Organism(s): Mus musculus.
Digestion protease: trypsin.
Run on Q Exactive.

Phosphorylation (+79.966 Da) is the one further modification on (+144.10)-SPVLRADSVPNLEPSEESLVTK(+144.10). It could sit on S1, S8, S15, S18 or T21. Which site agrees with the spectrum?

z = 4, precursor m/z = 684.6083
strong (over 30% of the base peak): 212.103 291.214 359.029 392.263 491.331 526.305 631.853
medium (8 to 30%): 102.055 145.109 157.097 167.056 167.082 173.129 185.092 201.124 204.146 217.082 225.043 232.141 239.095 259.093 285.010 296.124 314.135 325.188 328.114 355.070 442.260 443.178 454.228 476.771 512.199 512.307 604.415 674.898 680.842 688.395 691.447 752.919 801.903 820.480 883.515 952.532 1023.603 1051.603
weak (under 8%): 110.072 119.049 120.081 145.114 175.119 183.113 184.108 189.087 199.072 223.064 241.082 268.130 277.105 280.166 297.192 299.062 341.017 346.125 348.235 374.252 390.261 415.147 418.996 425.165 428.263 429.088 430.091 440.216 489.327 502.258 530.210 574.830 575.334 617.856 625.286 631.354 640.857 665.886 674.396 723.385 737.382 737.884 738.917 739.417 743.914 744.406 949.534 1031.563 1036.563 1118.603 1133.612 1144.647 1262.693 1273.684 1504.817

The assignment to S8 agrees with b1 at 232.141, b7++ at 442.260 and b7 at 883.515, while the assignment to S1 does not. The modification must be on S8, not on S15, to fit b11++ at 680.842, b13++ at 801.903 and y9 at 1133.612. Looking at b11++ at 680.842, y5 at 691.447 and b13++ at 801.903, the match is with S8, not with S18. Modified at S8: (+144.10)-SPVLRADS(+79.97)VPNLEPSEESLVTK(+144.10).

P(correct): 0.99
Annotated peaks:
392.26  y2
491.33  y3
526.31  b9-H3PO4++
291.21  y1
631.85  b11-H3PO4++
212.10  internal PN
102.06  E immonium
1051.60  b9-H3PO4
680.84  b11++
476.77  b8-H3PO4++
167.08  internal PS-H2O
232.14  b1
296.12  internal EPS-H2O
185.09  internal PS
691.45  y5
752.92  b13-H3PO4++
314.14  internal EPS
173.13  internal SL-CO
952.53  b8-H3PO4
217.08  internal SE
325.19  internal PNL
443.18  internal EPSE
604.42  y4
883.52  b7
145.11  intact tag
688.40  b12-H3PO4++
442.26  b7++
157.10  internal PS-CO
454.23  internal PNLE
201.12  internal SL
328.11  internal SEE-H2O
801.90  b13++
204.15  a1
259.09  internal EE
346.13  internal SEE
1504.82  b13-H3PO4
199.07  internal SE-H2O
1133.61  y9
1036.56  y8
1262.69  b11-H3PO4
530.21  internal PSEES
428.26  b3
241.08  internal EE-H2O
575.33  b10-H3PO4++ isotope
184.11  internal PN-CO
574.83  b10-H3PO4++
949.53  y7
737.38  b12++
183.11  internal SL-H2O
189.09  internal SE-CO
374.25  y2-H2O